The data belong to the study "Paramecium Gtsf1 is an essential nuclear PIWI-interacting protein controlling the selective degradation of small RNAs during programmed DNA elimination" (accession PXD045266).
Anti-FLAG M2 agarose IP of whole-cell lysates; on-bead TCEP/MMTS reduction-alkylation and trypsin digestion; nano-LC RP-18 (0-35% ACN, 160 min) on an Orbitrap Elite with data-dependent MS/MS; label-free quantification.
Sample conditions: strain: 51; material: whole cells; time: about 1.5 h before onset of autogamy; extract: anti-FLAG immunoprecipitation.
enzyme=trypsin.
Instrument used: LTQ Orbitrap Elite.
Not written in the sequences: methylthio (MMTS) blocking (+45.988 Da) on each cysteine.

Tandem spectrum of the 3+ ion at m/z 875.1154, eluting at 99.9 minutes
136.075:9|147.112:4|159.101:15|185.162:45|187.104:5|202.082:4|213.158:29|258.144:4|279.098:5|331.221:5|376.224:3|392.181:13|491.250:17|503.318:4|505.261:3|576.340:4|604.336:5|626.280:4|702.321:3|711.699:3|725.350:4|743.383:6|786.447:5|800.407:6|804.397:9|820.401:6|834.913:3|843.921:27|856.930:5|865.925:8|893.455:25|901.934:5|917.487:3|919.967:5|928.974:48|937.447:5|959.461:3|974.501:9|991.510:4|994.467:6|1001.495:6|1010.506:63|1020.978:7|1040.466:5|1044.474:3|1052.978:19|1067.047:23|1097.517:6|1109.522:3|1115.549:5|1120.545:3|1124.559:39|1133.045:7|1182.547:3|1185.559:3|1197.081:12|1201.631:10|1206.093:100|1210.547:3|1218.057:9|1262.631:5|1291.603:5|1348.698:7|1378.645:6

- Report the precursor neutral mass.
  Result 2622.324 Da; calc: (m/z − 1.00728) × 3.

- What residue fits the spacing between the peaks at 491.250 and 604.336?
  Measured gap 113.086 versus residue mass 113.084: a match to leucine or isoleucine (L/I).

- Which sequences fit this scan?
  VIYDLYAVSNHFGGLGGGHYTALAK - 0.99

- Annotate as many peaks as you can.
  {"Y immonium": 136.075, "y1": 147.112, "a2": 185.162, "SN internal": 202.082, "b2": 213.158, "AVS internal": 258.144, "YD internal": 279.098, "b3": 376.224, "IYD internal": 392.181, "b4": 491.250, "y5": 503.318, "a5": 576.340, "b5": 604.336, "y15++": 743.383, "y16++": 800.407, "y23+++": 804.397, "y17-H2O++": 834.913, "y17++": 843.921, "y18++": 893.455, "y9": 917.487, "y19-H2O++": 919.967, "y19++": 928.974, "y10": 974.501, "y20-H2O++": 1001.495, "y20++": 1010.506, "y21++": 1067.047, "y22-H2O++": 1115.549, "y22++": 1124.559, "y23-H2O++": 1197.081, "y13": 1201.631, "y23++": 1206.093, "y24++": 1262.631, "y14": 1348.698}